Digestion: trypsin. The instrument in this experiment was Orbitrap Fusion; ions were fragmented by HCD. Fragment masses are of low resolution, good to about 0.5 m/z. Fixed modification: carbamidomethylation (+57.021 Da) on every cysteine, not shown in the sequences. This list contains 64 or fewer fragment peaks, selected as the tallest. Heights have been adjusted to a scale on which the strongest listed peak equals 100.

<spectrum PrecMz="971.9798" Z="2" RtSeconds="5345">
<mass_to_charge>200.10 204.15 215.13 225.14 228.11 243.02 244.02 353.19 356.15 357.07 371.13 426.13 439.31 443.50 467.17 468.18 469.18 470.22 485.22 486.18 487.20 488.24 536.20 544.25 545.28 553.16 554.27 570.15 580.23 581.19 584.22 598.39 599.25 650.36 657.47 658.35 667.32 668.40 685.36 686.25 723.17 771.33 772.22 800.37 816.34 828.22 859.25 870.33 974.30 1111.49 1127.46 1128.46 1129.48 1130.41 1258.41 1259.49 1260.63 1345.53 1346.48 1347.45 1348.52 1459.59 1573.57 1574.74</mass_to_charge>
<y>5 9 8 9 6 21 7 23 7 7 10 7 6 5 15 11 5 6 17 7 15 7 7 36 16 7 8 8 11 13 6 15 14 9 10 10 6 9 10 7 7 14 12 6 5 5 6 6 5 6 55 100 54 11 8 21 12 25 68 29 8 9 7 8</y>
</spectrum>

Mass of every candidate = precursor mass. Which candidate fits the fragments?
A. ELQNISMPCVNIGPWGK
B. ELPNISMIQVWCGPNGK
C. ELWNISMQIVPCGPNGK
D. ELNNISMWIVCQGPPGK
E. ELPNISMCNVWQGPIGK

A: ELQNISMPCVNIGPWGK. Matched b and y ions: 15 for A, 3 for B, 3 for C, 4 for D and 4 for E.

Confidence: confident
Peak assignments: 204.15 y2 +GK; 487.20 y4 +PW; 544.25 y5 +G; 657.47 y6 +I; 771.33 y7 +N; 870.33 y8 +V; 1127.46 y10 +PC; 1345.53 y12 +SM; 243.02 b2 +EL; 371.13 b3 +Q; 485.22 b4 +N; 598.39 b5 +I; 685.36 b6 +S; 816.34 b7 +M; 470.22 y4-NH3; 225.14 b2-H2O; 353.19 b3-H2O; 467.17 b4-H2O; 580.23 b5-H2O; 581.19 b5-NH3; 667.32 b6-H2O; 668.40 b6-NH3; 215.13 a2; 570.15 a5; 486.18 b4 13C; 545.28 y5 13C